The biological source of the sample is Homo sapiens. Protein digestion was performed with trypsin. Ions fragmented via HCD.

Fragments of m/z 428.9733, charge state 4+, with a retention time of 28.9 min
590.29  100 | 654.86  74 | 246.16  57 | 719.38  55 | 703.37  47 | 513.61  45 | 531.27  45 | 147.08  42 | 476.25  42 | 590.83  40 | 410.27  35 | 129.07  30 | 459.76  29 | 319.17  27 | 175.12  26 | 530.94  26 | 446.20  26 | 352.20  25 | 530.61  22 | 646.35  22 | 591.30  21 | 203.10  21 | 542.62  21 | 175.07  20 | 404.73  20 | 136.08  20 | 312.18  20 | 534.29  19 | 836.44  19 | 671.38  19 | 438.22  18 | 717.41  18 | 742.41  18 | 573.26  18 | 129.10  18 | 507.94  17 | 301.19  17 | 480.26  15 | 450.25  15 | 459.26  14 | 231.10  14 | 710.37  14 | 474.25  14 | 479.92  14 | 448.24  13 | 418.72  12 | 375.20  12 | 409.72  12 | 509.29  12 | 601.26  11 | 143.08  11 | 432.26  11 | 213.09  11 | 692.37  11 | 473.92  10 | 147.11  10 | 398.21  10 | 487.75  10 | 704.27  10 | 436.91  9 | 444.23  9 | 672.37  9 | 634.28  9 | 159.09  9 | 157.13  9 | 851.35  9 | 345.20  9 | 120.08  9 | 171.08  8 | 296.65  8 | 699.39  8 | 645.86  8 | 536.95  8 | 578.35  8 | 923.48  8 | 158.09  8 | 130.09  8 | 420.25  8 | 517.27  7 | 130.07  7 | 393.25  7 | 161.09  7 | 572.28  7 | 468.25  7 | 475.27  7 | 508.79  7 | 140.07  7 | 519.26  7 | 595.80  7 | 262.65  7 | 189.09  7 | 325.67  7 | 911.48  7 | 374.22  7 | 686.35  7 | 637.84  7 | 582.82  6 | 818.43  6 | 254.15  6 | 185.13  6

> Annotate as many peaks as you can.
y1 +R: 175.12
y2 +A: 246.16
y3 +E: 375.20
y4 +T: 476.25
y5 +N: 590.29
y6 +L: 703.37
y8 +AH: 911.48
y9 2+ +R: 534.29
y10 2+ +I: 590.83
y11 2+ +Q: 654.86
y11 3+: 436.91
y12 2+ +E: 719.38
y12 3+: 479.92
y13 3+ +T: 513.61
y14 3+ +S: 542.62
b2 +SS: 175.07
y1-NH3: 158.09
y5-H2O: 572.28
y5-NH3: 573.26
y6-NH3: 686.35
y11-H2O 2+: 645.86
y11-NH3 2+: 646.35
y12-H2O 2+: 710.37
a2: 147.08
ST-CO internal: 161.09
ST-H2O internal: 171.08
ST internal: 189.09
TE-CO internal: 203.10
TE-H2O internal: 213.09
TE internal: 231.10
y12 3+ isotope: 480.26

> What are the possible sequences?
SSTEQIRAHLNTEAR
Conf.: 99%
Lower-ranked matches: nothing close

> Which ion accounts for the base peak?
m/z 590.29, ion y5, the last 5 residues (NTEAR), charge 1+.

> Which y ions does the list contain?
y1, y2, y3, y4, y5, y6, y8, y9, y10, y11, y12, y13 and y14.

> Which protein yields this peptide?
Autism susceptibility gene 2 protein (AUTS2, Q8WXX7), residues 871 to 885.

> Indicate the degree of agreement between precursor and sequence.
m/z (calc) = 428.9723; error = +2.3 ppm.